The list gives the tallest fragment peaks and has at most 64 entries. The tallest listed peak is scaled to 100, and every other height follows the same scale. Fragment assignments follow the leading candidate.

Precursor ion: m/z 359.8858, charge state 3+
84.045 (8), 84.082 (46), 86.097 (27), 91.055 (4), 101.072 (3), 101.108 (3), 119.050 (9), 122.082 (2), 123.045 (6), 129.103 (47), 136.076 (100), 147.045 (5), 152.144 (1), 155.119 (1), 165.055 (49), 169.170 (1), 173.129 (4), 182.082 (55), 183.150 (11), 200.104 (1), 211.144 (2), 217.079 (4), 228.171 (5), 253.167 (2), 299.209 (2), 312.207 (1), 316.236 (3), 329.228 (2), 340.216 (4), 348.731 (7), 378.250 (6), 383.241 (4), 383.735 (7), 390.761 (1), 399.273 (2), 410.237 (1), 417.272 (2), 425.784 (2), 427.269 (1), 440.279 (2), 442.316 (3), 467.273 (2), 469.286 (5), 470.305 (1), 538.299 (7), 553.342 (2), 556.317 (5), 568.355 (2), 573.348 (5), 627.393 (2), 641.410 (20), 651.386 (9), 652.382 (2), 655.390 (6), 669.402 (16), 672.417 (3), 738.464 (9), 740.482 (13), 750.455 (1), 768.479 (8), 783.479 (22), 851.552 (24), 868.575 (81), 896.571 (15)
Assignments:
ion	m/z
y1	182.082
y4	538.299
y5	651.386
b2	228.171
b3	299.209
b4	427.269
b6(2+)	348.731
b7	783.479
b8	896.571
b2-NH3	211.144
b4-NH3	410.237
b6-NH3(2+)	340.216
b7-H2O(2+)	383.241
b7-NH3(2+)	383.735
b8-NH3(2+)	440.279
a1	101.108
a4	399.273
a8	868.575
immonium Q-NH3	84.045
immonium K-NH3	84.082
immonium L/I	86.097
immonium Q	101.072
immonium Y	136.076
Leading candidate: KVAQLRSLY - 0.99
Theoretical neutral mass: 1076.6342 Da
Mass error: +1.2 ppm
Share of listed intensity explained: 59%
Bonds covered: 7 of 8
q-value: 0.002
Protein match: pre-rRNA 2'-O-ribose RNA methyltransferase FTSJ3 (FTSJ3, Q8IY81)
Location: 778-786
Precursor neutral mass: 1076.636 Da

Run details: The sample material stems from Homo sapiens. The sample: extract: MHC class I immunoprecipitated peptides. The peptides were measured without protease digestion. Instrument = orbitrap.